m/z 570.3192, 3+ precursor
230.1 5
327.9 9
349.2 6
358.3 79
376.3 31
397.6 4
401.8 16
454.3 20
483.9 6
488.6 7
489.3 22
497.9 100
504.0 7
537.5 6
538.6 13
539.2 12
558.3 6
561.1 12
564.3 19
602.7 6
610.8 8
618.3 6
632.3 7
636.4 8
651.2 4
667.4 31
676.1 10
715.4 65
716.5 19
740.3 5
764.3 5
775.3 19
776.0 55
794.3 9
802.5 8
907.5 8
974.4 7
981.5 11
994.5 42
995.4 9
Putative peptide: [TMT6plex]-AAM[Oxidation]SGMLSPELK[TMT6plex] (about even); alternatively [TMT6plex]-AAMSGM[Oxidation]LSPELK[TMT6plex] (about even)
Measured neutral mass: 1707.936 Da
Assigned peaks under the best match: 358.3 -> y4 2+ or y1-H2O, 376.3 -> y1, 401.8 -> y5 2+, 454.3 -> b7 2+, 489.3 -> y2, 497.9 -> b8 2+, 564.3 -> p-H2O 3+, 610.8 -> b10 2+, 618.3 -> y3, 667.4 -> b11 2+, 715.4 -> y4, 716.5 -> y4 M+1, 794.3 -> b6, 802.5 -> y5, 907.5 -> b7, 994.5 -> b8, 995.4 -> b8 M+1

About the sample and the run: The sample was sourced from Escherichia coli. Experimental condition: strain: DH5-alpha; material: cell lysate digest; medium: LB broth. The proteins underwent trypsin digestion. Peptides were fragmented with CID and the spectra were recorded on Orbitrap Fusion. Low-resolution MS/MS; allow 0.5 m/z on fragment masses.